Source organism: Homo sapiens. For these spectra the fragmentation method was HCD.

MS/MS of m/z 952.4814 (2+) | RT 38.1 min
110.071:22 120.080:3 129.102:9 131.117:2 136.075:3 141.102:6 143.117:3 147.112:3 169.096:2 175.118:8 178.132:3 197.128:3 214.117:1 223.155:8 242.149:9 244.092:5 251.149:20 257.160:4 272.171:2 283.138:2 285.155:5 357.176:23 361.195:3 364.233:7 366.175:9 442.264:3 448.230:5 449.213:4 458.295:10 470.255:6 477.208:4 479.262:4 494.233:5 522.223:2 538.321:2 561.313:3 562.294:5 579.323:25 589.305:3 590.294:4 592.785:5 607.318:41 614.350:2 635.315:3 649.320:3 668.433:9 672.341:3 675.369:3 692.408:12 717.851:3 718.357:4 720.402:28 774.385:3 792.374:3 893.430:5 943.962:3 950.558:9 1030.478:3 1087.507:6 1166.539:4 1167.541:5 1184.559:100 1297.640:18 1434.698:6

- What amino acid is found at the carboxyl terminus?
  R, that is, arginine.

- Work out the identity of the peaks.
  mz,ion
110.071,immonium H
175.118,y(1)
223.155,internal LH-28
242.149,b(2)
244.092,internal QD
251.149,internal LH
357.176,b(3)
361.195,y(2)
364.233,internal LHL
366.175,internal DLH
442.264,a(4)
448.230,y(3)
470.255,b(4)
479.262,internal DLHL
494.233,internal QDLH
561.313,y(4)
579.323,a(5)
589.305,b(5)-18
590.294,b(5)-17
592.785,y(10)^2
607.318,b(5)
614.350,y(5)-18
649.320,y(11)^2
672.341,b(12)^2
692.408,a(6)
717.851,y(12)^2
718.357,y(12)^2 iso1
720.402,b(6)
774.385,y(13)^2
792.374,y(6)
893.430,y(7)
943.962,p-17^2
1030.478,y(8)
1087.507,y(9)
1166.539,y(10)-18
1167.541,y(10)-17
1184.559,y(10)
1297.640,y(11)
1434.698,y(12)

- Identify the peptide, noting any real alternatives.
  - IQDLHLPGHTC(+57.02)ALSWR (prob. 0.99)

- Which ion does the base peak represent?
  The ion observed at m/z 1184.559 is y(10). It represents the last 10 residues (PGHTCALSWR), charge 1+.

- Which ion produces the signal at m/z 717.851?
  m/z 717.851 is labelled y(12)^2, which refers to the last 12 residues (HLPGHTCALSWR), charge 2+.

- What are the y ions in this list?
  y1, y2, y3, y4, y6, y7, y8, y9, y10, y11, y12 and y13.